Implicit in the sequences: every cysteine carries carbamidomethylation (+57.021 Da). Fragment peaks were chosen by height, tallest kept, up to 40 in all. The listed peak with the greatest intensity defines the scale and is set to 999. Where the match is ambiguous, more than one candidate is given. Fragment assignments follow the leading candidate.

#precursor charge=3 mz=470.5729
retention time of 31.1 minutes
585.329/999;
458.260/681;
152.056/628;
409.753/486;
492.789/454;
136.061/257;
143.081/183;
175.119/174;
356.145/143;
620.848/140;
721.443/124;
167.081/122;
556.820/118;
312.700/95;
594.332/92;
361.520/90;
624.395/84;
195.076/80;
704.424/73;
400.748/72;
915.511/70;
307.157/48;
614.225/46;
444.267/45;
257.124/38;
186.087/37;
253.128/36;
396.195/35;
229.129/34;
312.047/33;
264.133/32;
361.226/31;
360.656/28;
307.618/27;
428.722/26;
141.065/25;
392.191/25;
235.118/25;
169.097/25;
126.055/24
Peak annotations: y1+ +R at 175.119; y5+ at 624.395; y5++ at 312.700; y6+ +P at 721.443; y6++ at 361.226; y7++ +P at 409.753; b2+ +AA at 143.081; b4+ +GG at 257.124; y6-NH3+ at 704.424; y8-H3PO4++ at 444.267; y9-H3PO4++ at 492.789; y11-H3PO4++ at 556.820; y12-H3PO4++ at 585.329; y13-H3PO4++ at 620.848; a4+ at 229.129; internal AP at 169.097; internal AGG at 186.087
Assignment: AAGGAPS[+79.9663]PPPPVRR, probability 0.99
Mods: phosphorylation on S7; Precursor mass error: -0.6 ppm; Intensity explained: 54%; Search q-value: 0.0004; Neutral mass: 1408.697 Da

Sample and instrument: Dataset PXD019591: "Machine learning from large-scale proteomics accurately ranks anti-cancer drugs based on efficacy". This one is from Homo sapiens. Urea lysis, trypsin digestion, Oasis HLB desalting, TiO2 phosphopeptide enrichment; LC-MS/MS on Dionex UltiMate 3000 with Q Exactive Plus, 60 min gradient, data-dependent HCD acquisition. Protease for the digest: trypsin. Measured on Q Exactive Plus.